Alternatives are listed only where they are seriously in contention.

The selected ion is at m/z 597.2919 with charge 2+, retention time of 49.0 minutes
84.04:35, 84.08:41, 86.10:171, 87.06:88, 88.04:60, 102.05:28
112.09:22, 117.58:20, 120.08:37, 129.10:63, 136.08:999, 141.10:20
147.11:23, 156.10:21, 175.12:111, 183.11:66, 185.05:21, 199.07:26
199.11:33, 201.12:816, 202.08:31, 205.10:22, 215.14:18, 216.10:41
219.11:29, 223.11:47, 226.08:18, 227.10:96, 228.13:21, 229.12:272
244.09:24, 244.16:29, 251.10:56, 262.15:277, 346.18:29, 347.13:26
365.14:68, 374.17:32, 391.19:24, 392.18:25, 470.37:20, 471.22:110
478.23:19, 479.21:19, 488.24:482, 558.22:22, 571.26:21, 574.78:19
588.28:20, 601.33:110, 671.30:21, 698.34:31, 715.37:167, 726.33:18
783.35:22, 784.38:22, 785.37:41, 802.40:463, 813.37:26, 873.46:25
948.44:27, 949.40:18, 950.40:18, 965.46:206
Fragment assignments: imm. E-H2O = 84.04 | imm. L/I = 86.10 | imm. N = 87.06 | a1 = 88.04 | imm. E = 102.05 | imm. R-NH3 = 112.09 | imm. Y = 136.08 | y1 = 175.12 | int PE-CO = 199.11 | a2 = 201.12 | int SN = 202.08 | int YS-CO = 223.11 | int PE = 227.10 | int NL = 228.13 | b2 = 229.12 | int YS = 251.10 | y2 = 262.15 | int YSN-H2O = 347.13 | int YSN = 365.14 | b3-H2O = 374.17 | y3 = 391.19 | b3 = 392.18 | y4-NH3 = 471.22 | int LYSN = 478.23 | b4 = 479.21 | y4 = 488.24 | y5 = 601.33 | y6-NH3 = 698.34 | y6 = 715.37 | y7 = 802.40 | y8-NH3 = 948.44 | y8 = 965.46
Possible identities:
- DLYSNLPESR, probability 0.99
PTMs: none
Chemical formula: C51H80N14O19
Precursor error: -2.7 ppm
Backbone bonds with an ion: 8 of 9
Taxon: Nitrospira moscoviensis
Order not shown by the fragments: D1-L2

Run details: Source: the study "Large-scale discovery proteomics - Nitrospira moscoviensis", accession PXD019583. Species of origin: Nitrospira moscoviensis. Proteins were digested with trypsin. These spectra were measured on Q Exactive.